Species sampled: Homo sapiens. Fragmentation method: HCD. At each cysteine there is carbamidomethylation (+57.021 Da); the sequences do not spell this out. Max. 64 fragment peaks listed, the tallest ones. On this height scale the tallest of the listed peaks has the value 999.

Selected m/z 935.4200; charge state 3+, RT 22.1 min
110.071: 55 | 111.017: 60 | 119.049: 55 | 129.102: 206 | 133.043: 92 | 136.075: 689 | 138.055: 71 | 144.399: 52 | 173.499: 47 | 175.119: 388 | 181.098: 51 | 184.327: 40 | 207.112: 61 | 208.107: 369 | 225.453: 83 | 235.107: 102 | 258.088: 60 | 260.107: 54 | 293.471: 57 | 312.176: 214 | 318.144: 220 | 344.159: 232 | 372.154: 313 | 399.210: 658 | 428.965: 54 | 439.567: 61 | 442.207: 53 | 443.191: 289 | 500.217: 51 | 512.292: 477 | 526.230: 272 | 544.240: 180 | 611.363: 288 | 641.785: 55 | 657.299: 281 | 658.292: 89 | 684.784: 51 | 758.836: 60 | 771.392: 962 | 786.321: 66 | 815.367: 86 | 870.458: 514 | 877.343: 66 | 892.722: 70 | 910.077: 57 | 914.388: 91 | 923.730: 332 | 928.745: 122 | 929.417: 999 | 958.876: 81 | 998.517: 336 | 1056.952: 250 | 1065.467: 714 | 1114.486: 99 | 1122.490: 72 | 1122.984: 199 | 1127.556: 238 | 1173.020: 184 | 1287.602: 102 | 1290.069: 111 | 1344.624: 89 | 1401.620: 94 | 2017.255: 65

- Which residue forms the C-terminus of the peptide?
  Arginine (R).

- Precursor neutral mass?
  Using (m/z − 1.00728) × 3, the mass is 2803.238 Da.

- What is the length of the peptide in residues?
  24 residues long.

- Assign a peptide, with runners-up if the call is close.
  1) QPYATNPCKDNNGGCEQVCVLSHR (0.90)

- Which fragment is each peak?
  175.119	y1
312.176	y2
399.210	y3
512.292	y4
611.363	y5
771.392	y6
870.458	y7
998.517	y8
1127.556	y9
1287.602	y10
1344.624	y11
1401.620	y12
815.367	y14^2
1065.467	y18^2
1122.490	y19^2
1173.020	y20^2
1290.069	y22^2
892.722	y23^3
1056.952	y18-NH3^2
208.107	b2-H2O
372.154	b3-NH3
442.207	b4-H2O
443.191	b4-NH3
544.240	b5-NH3
657.299	b6-H2O
658.292	b6-NH3
914.388	b8-H2O
958.876	b17-H2O^2
929.417	p-H2O^3
207.112	internal YA-CO
235.107	internal YA
260.107	internal VC
110.071	imm H
133.043	imm C(cam)
136.075	imm Y